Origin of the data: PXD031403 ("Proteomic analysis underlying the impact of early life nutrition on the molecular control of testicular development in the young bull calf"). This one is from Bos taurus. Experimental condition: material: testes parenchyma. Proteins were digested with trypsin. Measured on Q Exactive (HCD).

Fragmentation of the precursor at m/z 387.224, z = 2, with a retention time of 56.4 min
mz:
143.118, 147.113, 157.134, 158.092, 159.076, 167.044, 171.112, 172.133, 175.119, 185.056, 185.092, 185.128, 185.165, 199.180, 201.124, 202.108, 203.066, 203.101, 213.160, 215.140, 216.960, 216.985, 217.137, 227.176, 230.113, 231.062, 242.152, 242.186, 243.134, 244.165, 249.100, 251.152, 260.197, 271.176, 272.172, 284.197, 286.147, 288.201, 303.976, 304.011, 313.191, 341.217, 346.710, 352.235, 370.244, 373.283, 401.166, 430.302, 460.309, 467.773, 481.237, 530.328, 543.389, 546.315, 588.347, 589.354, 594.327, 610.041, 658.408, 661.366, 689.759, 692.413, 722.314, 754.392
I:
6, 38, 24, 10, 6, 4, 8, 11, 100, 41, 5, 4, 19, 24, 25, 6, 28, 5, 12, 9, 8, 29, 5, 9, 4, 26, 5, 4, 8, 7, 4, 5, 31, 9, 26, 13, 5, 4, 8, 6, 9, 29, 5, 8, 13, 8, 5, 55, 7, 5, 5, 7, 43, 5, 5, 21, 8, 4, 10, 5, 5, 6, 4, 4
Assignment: DDIGLLK
Confidence: 0.65
Competing matches: DDLGLLK (confidence 0.35)
These differ only by I and L, which have the same mass.
Fragment ions (best match): y1 147.113, a2 203.066, b2 231.062, y2-H2O 242.186, y2 260.197, IGL internal 284.197, y3 373.283, b4 401.166, y4 430.302, y5 543.389, y6 658.408